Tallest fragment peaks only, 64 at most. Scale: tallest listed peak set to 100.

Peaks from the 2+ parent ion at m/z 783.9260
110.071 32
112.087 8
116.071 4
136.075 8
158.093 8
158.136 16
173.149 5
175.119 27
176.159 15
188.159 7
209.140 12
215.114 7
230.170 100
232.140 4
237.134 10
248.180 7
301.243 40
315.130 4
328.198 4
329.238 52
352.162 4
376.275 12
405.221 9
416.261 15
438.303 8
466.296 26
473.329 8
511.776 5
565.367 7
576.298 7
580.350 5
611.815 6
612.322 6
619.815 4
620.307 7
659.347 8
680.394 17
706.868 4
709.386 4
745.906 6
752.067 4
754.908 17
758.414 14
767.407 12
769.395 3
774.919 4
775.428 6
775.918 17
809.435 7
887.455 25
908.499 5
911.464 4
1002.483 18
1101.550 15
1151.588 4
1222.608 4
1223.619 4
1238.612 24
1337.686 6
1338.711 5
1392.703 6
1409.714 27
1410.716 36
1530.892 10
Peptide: [TMT6plex]-VHVDEVGGEALGR
Assignment confidence: confident, 99%
Modified residues: a TMT 6/10/11-plex tag on the N-terminus; Monoisotopic mass: 1565.8365 Da; Mass error: +0.6 ppm; Explained intensity: 67%; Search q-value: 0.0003; Organism: Bos taurus; Measured neutral mass: 1565.837 Da; Order not fixed by the main ion series: none
Labelled peaks:
y1 +R: 175.12
y2 +G: 232.14
y4 +AL: 416.26
y7 +GGE: 659.35
y8 +V: 758.41
y9 +E: 887.46
y10 +D: 1002.48
y11 +V: 1101.55
y12 +H: 1238.61
y12 2+: 619.82
b1 +[TMT6plex]-V: 329.24
b2 +H: 466.30
b3 +V: 565.37
b4 +D: 680.39
b5 +E: 809.44
b6 +V: 908.50
b8 2+ +GG: 511.78
b9 +E: 1151.59
b9 2+: 576.30
b10 2+ +A: 611.82
y1-NH3: 158.09
y2-NH3: 215.11
y3-NH3: 328.20
a1: 301.24
a2: 438.30
precursor-H2O 2+: 774.92
internal HV-CO: 209.14
internal HV: 237.13
internal GGEA: 315.13
internal HVD: 352.16
imm(H): 110.07
imm(R-NH3): 112.09
whole tag: 230.17
b10 2+ iso1: 612.32
precursor-H2O 2+ iso1: 775.43

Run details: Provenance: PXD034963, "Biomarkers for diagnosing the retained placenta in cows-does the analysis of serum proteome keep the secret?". Sample organism: Bos taurus. Sample conditions: material: serum; time: 12-24 h after calving; mixed groups: retained placenta and physiologic puerperium samples plus pooled internal standard. enzyme=trypsin. For these measurements the instrument was Q Exactive.